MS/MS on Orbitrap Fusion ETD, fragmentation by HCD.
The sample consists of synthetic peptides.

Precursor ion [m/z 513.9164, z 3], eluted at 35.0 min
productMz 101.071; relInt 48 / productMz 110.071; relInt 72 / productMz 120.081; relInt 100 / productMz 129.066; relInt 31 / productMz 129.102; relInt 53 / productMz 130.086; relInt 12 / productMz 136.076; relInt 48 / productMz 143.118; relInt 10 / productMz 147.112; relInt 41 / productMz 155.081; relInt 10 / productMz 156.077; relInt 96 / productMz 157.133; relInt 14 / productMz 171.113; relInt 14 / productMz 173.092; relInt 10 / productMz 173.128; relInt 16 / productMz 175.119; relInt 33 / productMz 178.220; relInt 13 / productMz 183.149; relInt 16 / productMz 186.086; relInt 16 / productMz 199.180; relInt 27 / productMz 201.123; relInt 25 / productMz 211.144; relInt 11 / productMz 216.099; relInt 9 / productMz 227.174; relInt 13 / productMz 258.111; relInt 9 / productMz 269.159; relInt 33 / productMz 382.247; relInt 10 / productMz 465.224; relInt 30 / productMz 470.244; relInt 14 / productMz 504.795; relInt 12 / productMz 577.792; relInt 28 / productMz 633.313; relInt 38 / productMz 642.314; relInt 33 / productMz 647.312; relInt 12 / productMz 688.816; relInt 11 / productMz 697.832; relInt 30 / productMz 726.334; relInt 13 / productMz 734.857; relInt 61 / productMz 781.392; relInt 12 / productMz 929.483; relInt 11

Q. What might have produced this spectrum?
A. AGQESQHC[Carbamidomethyl]FLLLH
Est. probability: 99%

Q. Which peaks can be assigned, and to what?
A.
- 156.077: y1
- 269.159: y2
- 382.247: y3
- 470.244: y7^2
- 577.792: y9^2
- 642.314: y10^2
- 734.857: y12^2
- 129.066: b2
- 633.313: y10-H2O^2
- 697.832: y11-NH3^2
- 726.334: y12-NH3^2
- 101.071: a2
- 186.086: int(GQ)
- 199.180: int(LL-CO)
- 216.099: int(SQ)
- 227.174: int(LL)
- 258.111: int(QE)
- 110.071: immonium H
- 120.081: immonium F

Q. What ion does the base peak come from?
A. m/z 120.081 is assigned as immonium F, that is, the immonium ion of phenylalanine.

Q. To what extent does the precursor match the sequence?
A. Since the calculated m/z is 513.9173, the error works out to -1.7 ppm.

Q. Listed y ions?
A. y1, y2, y3, y7, y9, y10 and y12.

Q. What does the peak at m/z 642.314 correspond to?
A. The peak at m/z 642.314 is the ion y10^2, which here means the last 10 residues (ESQHCFLLLH), charge 2+.